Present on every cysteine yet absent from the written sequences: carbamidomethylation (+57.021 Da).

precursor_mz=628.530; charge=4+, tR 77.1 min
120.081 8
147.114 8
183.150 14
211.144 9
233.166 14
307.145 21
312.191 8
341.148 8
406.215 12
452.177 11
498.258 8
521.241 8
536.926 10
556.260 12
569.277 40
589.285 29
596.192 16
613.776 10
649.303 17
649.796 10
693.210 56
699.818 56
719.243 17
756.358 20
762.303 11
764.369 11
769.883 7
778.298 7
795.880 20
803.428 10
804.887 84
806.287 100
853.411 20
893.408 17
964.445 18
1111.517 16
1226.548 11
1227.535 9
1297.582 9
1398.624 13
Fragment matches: b7 at 806.29, y14(2+) at 804.89, y12(2+) at 699.82, b6 at 693.21, y15(3+) at 569.28, y2 at 307.15, y14-H2O(2+) at 795.88, y13(2+) at 756.36, y15(2+) at 853.41, y8 at 964.45, y7 at 893.41, y9 at 1111.52, int. IP-CO at 183.15, y12 at 1398.62, y3 at 406.22, y9(2+) at 556.26, y6 at 764.37, y10 at 1226.55, y14(3+) at 536.93, y10(2+) at 613.78, int. IP at 211.14, y11 at 1297.58, F immonium at 120.08, int. PLTAD at 498.26, y1 at 147.11, int. PLT at 312.19, y4 at 521.24, a7 at 778.30
Putative IDs:
1. DAIPENLPPLTADFAEDKDVCK plus an iron(III) ion in place of three protons (+52.911 Da), site not determined (confidence 0.90)
Source protein: Albumin (ALB, P02769)
Species: Bos taurus

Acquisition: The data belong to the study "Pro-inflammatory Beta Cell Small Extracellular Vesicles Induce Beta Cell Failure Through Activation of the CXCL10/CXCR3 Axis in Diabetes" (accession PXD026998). Sample from Mus musculus. Recorded for this sample: strain: MIN6; material: small extracellular vesicles from beta cells. Digestion: trypsin. Instrument used: Orbitrap Fusion Lumos. Fragmentation used: HCD.